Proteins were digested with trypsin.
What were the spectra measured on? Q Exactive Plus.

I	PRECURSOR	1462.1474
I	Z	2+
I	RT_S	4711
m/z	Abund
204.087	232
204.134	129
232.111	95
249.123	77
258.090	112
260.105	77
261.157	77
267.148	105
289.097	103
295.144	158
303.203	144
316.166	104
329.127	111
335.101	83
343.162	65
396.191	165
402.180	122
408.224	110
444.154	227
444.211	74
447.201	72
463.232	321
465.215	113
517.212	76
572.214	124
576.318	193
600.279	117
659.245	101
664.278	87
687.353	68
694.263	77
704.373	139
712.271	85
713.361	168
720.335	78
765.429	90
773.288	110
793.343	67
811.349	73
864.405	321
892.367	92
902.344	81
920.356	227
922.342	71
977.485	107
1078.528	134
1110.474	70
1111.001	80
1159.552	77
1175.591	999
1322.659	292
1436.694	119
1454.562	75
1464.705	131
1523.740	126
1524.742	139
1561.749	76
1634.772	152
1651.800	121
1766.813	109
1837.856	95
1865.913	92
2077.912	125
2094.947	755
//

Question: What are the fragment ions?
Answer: 1175.591 (y(10)); 2094.947 (y(18)); 463.232 (y(4)); 864.405 (y(7)); 1322.659 (y(11)); 444.154 (internal PC(+57.02)AD); 576.318 (y(5)); 713.361 (internal PTLC(+57.02)QL); 396.191 (b(3)); 295.144 (b(2)); 1634.772 (y(14)-17); 303.203 (y(3)); 704.373 (y(6)); 1524.742 (y(13)+i); 1078.528 (y(9)); 204.134 (y(2)); 1523.740 (y(13)); 2077.912 (y(18)-17); 572.214 (internal PC(+57.02)ADQ); 402.180 (internal LC(+57.02)Q); 1651.800 (y(14)); 1436.694 (y(12)); 600.279 (internal PTLC(+57.02)Q); 465.215 (b(4)-18); 258.090 (internal PC(+57.02)); 329.127 (internal PC(+57.02)A); 1766.813 (y(15)); 977.485 (y(8)); 267.148 (a(2)); 289.097 (internal C(+57.02)Q); 659.245 (internal PC(+57.02)ADQS); 232.111 (internal C(+57.02)V-28); 1837.856 (y(16)); 712.271 (b(6)-18); 335.101 (internal SSC(+57.02)); 249.123 (internal FT); 260.105 (internal C(+57.02)V); 811.349 (b(7)-18); 687.353 (y(6)-17)

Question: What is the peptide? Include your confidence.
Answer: FFTSSC(+57.02)VPC(+57.02)ADQSNFPTLC(+57.02)QLC(+57.02)VGK [0.99]

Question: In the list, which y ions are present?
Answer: y2, y3, y4, y5, y6, y7, y8, y9, y10, y11, y12, y13, y14, y15, y16 and y18.